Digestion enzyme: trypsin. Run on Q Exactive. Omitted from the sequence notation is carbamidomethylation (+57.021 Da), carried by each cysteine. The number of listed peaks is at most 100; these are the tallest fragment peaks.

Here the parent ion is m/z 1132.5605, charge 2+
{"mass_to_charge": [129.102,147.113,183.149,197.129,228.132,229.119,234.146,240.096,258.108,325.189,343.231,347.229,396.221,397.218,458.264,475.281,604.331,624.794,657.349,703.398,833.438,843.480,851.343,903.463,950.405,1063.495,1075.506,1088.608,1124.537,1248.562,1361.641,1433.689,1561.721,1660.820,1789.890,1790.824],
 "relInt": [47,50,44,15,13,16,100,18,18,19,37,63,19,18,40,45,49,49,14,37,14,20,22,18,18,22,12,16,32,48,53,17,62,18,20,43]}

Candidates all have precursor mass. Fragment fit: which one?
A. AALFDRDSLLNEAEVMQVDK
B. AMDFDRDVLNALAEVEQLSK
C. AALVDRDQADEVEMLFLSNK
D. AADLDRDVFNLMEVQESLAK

AMDFDRDVLNALAEVEQLSK, listed as B. A count of matched b and y ions gives 1 for A, 15 for B, 1 for C and 4 for D.

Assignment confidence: 99%
Identified fragments: 129.102: y1-H2O | 147.113: y1 | 229.119: internal-EV | 234.146: y2 | 240.096: internal-EQ-H2O | 258.108: internal-EQ | 347.229: y3 | 458.264: y4-NH3 | 475.281: y4 | 604.331: y5 | 624.794: b11 2+ | 703.398: y6 | 851.343: b7 | 903.463: y8 | 950.405: b8 | 1063.495: b9 | 1248.562: b11 | 1361.641: b12 | 1561.721: b14 | 1660.820: b15